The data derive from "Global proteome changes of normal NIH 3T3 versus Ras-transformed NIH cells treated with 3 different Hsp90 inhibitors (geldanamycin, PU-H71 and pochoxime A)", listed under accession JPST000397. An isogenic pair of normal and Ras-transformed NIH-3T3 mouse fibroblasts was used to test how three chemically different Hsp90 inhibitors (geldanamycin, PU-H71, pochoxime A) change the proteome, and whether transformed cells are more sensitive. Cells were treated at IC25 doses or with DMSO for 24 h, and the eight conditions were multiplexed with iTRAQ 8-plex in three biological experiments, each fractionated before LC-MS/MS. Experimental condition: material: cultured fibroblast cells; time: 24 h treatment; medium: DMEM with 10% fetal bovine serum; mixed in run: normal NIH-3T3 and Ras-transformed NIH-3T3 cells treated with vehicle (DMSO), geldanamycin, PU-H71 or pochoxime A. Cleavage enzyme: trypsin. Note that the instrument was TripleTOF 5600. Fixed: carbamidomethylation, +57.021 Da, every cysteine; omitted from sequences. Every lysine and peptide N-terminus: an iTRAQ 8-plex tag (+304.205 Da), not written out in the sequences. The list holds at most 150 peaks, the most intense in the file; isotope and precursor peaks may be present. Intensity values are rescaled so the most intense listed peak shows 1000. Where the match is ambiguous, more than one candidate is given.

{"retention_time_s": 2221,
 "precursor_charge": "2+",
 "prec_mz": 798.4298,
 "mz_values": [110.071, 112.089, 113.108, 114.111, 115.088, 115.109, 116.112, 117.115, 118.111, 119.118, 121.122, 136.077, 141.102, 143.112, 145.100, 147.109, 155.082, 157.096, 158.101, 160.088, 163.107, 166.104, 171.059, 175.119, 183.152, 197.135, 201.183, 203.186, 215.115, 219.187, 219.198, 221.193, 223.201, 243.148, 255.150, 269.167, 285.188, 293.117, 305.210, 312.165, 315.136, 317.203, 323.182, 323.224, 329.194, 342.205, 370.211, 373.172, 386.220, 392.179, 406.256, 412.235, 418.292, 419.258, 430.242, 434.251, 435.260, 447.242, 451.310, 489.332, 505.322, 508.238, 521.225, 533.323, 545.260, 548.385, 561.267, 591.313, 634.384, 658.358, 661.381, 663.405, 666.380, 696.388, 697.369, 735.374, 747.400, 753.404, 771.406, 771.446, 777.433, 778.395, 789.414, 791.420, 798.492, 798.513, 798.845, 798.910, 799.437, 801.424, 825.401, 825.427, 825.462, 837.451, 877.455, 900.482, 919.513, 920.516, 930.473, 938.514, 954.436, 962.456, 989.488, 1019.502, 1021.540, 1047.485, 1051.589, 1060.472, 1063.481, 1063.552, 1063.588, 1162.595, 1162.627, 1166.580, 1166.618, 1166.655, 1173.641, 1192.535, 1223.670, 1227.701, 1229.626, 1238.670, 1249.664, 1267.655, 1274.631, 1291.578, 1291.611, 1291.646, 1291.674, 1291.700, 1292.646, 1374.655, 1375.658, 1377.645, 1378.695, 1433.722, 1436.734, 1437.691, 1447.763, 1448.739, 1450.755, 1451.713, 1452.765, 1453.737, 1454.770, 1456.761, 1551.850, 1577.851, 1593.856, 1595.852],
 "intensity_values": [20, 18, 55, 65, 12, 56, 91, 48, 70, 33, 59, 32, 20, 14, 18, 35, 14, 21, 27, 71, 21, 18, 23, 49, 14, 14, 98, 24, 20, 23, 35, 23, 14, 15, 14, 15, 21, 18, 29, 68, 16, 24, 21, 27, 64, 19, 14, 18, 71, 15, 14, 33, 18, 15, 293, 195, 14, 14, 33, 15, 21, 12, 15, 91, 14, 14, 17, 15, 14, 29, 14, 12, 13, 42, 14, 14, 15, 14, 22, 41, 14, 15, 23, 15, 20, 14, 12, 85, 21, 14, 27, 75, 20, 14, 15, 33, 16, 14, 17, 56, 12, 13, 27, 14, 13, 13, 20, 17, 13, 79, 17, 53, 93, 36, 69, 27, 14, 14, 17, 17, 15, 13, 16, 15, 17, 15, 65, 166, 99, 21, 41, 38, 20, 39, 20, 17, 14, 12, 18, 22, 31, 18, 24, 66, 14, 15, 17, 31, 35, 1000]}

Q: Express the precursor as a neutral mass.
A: Take the m/z, subtract 1.00728, multiply what remains by 2, and you get 1594.845 Da.

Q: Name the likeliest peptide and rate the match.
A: EVYELLDTPGR [almost certain, 99%]

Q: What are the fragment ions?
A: y1 +R = 175.119 | y3 +PG = 329.194 | y4 +T = 430.242 | y5 +D = 545.260 | y6 +L = 658.358 | y7 +L = 771.446 | y7^2+ = 386.220 | y8 +E = 900.482 | y9 +Y = 1063.552 | y10 +V = 1162.595 | b1 +E = 434.251 | b2 +V = 533.323 | b3 +Y = 696.388 | b4 +E = 825.427 | b5 +L = 938.514 | b6 +L = 1051.589 | b7 +D = 1166.618 | b8 +T = 1267.655 | y2-17 = 215.115 | y3-17 = 312.165 | y4-18 = 412.235 | b8-18 = 1249.664 | a1 = 406.256 | a2 = 505.322 | prec-18^2+ = 789.414 | prec = 1595.852 | int(LLD) = 342.205 | int(VYE) = 392.179 | imm. R-17 = 112.089 | imm. Y = 136.077 | reporter ion = 113.108 | reporter ion = 114.111 | reporter ion = 115.109 | reporter ion = 116.112 | reporter ion = 117.115 | reporter ion = 118.111 | reporter ion = 119.118 | reporter ion = 121.122

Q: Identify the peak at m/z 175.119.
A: The ion at m/z 175.119 is y1, corresponding to the last residue (R), charge 1+.

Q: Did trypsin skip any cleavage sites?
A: Zero.

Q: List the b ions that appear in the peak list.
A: b1, b2, b3, b4, b5, b6, b7 and b8.